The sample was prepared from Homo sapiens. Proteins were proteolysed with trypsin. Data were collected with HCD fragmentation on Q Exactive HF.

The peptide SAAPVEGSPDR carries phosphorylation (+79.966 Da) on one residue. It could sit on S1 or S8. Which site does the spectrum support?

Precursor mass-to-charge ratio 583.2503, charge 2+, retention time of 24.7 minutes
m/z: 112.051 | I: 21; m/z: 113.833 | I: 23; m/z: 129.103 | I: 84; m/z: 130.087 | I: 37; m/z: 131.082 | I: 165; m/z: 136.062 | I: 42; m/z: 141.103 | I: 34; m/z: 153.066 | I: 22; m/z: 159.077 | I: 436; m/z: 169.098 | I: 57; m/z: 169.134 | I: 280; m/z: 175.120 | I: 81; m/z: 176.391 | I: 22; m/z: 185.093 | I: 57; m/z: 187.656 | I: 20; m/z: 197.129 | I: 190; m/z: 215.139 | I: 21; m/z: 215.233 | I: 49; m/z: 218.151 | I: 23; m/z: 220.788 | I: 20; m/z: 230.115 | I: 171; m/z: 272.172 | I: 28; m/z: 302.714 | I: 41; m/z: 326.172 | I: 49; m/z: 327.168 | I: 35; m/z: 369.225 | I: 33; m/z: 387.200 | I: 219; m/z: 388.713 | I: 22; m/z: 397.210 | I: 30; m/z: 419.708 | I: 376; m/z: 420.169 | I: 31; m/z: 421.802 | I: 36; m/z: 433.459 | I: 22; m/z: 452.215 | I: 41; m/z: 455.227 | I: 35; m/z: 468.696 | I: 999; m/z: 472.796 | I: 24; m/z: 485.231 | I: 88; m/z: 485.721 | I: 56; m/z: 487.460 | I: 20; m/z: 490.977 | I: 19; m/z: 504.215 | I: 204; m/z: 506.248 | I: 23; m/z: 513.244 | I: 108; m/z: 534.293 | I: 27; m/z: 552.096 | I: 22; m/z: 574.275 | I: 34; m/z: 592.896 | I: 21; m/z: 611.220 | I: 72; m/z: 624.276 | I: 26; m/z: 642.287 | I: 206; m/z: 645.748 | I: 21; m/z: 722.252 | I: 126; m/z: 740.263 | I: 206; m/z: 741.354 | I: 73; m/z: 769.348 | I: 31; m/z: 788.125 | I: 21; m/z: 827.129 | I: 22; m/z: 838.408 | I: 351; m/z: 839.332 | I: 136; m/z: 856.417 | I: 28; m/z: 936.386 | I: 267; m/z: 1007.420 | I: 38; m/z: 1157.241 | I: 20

Placement on S8 fits b2 at 159.077, y8++ at 468.696 and y8 at 936.386; placement on S1 does not. Answer: S8 (SAAPVEGS(ph)PDR).

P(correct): 99%
What each peak is: 131.082 is a2, 141.103 is int. AP-CO, 159.077 is b2, 169.098 is int. AP, 169.134 is int. PV-CO, 175.120 is y1, 197.129 is int. PV, 230.115 is b3, 326.172 is int. PVE, 327.168 is b4, 387.200 is y3, 397.210 is int. APVE, 419.708 is y8-H3PO4++, 420.169 is y7++, 455.227 is y9-H3PO4++, 468.696 is y8++, 504.215 is y9++, 513.244 is y5-H3PO4, 611.220 is y5, 642.287 is y6-H3PO4, 722.252 is y6-H2O, 740.263 is y6, 741.354 is y7-H3PO4, 838.408 is y8-H3PO4, 839.332 is y7, 936.386 is y8, 1007.420 is y9